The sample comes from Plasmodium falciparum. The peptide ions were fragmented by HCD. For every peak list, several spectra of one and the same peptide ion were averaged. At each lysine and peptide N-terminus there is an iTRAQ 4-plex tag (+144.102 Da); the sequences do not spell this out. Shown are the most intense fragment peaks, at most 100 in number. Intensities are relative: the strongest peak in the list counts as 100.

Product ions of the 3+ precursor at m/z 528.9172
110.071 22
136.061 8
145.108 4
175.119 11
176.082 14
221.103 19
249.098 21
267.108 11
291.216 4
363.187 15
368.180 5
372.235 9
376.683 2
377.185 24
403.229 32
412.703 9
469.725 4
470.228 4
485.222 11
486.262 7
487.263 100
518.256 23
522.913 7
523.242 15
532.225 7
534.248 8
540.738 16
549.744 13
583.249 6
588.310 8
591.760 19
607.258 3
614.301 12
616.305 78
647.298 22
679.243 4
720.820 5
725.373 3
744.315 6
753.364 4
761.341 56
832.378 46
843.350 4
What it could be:
  NIDEHANEDVER, 0.99
Modified residues: only the fixed ones; Intensity explained: 86%; Cleavages seen: 9 of 11; Order taken from the database: N1-I2, V10-E11
Labelled peaks: 110.07 -> imm. H; 145.11 -> cleaved tag; 175.12 -> y1; 249.10 -> int(EH-H2O); 267.11 -> int(EH); 368.18 -> b5-H2O++; 372.24 -> b2; 377.19 -> b5++; 403.23 -> y3; 412.70 -> b6++; 469.73 -> b7++; 470.23 -> b7++ isotope; 485.22 -> y8++; 487.26 -> b3; 518.26 -> y4; 522.91 -> prec-H2O+++; 523.24 -> prec-NH3+++; 534.25 -> b8++; 540.74 -> y9-H2O++; 549.74 -> y9++; 583.25 -> b9-NH3++; 588.31 -> a4; 591.76 -> b9++; 607.26 -> y10++; 616.31 -> b4; 647.30 -> y5; 725.37 -> a5; 744.32 -> y6-NH3; 753.36 -> b5; 761.34 -> y6; 832.38 -> y7